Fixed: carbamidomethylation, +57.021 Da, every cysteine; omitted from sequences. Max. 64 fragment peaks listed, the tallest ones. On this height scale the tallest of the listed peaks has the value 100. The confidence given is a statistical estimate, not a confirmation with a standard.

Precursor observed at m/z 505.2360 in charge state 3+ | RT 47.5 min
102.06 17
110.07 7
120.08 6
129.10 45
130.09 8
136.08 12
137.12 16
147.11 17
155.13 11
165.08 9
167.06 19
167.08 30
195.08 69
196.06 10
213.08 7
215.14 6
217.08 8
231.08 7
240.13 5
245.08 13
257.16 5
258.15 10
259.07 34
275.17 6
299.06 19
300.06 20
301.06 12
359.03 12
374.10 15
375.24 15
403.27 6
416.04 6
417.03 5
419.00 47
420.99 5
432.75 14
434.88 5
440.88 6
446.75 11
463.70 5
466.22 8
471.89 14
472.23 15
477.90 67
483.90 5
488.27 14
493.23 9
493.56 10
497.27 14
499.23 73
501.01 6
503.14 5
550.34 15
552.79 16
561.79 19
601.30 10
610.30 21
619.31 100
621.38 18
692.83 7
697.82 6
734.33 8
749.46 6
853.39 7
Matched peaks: 147.11: y1 +K, 275.17: y2 +Q, 403.27: y3 +K, 550.34: y4 +F, 621.38: y5 +A, 749.46: y6 +K, 375.24: y6^2, 432.75: y7^2 +D, 497.27: y8^2 +E, 561.79: y9^2 +E, 619.31: y10^2 +D, 692.83: y11^2 +M[Oxidation], 129.10: y1-H2O, 130.09: y1-NH3, 257.16: y2-H2O, 258.15: y2-NH3, 488.27: y8-H2O^2, 552.79: y9-H2O^2, 610.30: y10-H2O^2, 213.08: b2-CH4SO, 259.07: b2-H2O, 374.10: b3-H2O, 503.14: b4-H2O, 102.06: a1, 483.90: prec-CH4SO^3, 499.23: prec-H2O^3, 217.08: internal DE-CO, 245.08: internal DE, 120.08: imm F
Candidate peptides:
#1 EM[Oxidation]DEEDKAFKQK [firm]
PTMs: oxidation on M2; Formula: C63H100N16O25S; Calculated monoisotopic mass: 1512.6766 Da; Mass error: +6.3 ppm; Share of listed intensity explained: 51%; Bonds covered: 11 of 11; Species: Homo sapiens; Neutral mass: 1512.686 Da; Stretches of unproven order: none

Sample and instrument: Sample from Homo sapiens. Recorded for this sample: material: prostate tissue, FFPE radical prostatectomy; extract: whole cell protein extract, FASP digest; method: super-SILAC spike-in, SAX fractionation, Q Exactive. Proteolysis was carried out with trypsin. Ion dissociation was performed by HCD.